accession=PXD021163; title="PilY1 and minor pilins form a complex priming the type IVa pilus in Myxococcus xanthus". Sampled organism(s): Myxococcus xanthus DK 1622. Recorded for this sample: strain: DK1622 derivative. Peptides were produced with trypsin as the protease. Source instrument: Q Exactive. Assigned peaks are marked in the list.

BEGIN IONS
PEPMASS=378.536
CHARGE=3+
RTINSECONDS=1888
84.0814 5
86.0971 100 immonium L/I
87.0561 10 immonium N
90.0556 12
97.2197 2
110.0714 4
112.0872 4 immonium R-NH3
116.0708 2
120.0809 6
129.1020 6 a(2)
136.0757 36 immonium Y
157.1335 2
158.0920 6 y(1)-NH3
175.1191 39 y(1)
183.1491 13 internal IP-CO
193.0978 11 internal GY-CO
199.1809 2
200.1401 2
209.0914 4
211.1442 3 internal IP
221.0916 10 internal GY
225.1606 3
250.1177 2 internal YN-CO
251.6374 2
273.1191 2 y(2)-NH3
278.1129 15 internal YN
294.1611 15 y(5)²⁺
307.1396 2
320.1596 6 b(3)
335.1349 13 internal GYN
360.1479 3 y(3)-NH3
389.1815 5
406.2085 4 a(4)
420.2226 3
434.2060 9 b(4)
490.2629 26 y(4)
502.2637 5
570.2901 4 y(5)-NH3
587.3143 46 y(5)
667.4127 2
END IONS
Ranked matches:
1. VGYNIPLSDR: 99%
Mods: none
Elemental formula: C50H80N14O16
Matched intensity: 86%
Bond coverage: 5 of 9
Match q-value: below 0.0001
Protein match: Outer membrane protein beta-barrel domain-containing protein (MXAN_7407, Q1CVR0)
Residues: 121-130
Taxon: Myxococcus xanthus
Order not fixed by the main ion series: V1-Y3, L7-D9